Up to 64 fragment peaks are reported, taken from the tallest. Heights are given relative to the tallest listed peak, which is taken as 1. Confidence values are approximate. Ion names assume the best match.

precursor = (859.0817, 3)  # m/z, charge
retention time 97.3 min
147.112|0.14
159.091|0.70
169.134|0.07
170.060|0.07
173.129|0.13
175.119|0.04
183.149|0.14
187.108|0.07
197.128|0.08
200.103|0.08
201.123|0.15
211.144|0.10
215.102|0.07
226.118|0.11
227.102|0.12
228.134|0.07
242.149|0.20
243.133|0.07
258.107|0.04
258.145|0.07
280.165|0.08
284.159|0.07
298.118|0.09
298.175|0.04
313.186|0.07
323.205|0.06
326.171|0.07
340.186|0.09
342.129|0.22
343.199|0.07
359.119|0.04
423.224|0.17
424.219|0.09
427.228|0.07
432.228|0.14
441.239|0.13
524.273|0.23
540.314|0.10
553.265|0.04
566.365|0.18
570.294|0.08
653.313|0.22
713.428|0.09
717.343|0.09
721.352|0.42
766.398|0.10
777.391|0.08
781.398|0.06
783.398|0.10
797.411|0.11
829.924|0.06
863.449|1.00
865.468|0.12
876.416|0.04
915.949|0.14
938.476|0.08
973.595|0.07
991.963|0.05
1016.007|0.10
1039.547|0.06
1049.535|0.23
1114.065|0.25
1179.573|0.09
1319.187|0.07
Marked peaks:
147.112: y1
423.224: y3
524.273: y4
653.313: y5
766.398: y6
863.449: y7
432.228: y7++
1049.535: y8
242.149: b2
313.186: b3
441.239: b4
540.314: b5
797.411: b7
1039.547: b9
258.145: y2-H2O
424.219: b4-NH3
183.149: int(PL-CO)
200.103: int(QA)
211.144: int(PL)
228.134: int(QV)
243.133: int(EL)
258.107: int(QE)
340.186: int(PLE)
359.119: int(END)
427.228: int(QAQV)
717.343: int(PLETFE)
159.091: Imm-W
Peptide: LQAQVQELEENDEWPLETFEK (0.99)
Modified residues: none
Elemental formula: C114H171N27O41
Monoisotopic mass: 2574.2126 Da
Error: +4.1 ppm
Explained intensity: 55%
Cleavages seen: 13 of 20
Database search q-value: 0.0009
Organism: Rattus norvegicus
Measured neutral mass: 2574.223 Da
Residues whose order the peaks leave open: L1-Q2, Q6-E7, L8-E9, E10-E13, F19-E20

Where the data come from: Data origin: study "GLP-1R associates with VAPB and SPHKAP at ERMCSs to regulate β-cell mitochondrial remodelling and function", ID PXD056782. The sample material stems from Rattus norvegicus. Sample conditions: material: beta cell line (insulinoma cells); extract: anti-FLAG co-immunoprecipitate, on-bead tryptic digest. Digested with trypsin. Peptides were fragmented with HCD and the spectra were recorded on Q Exactive.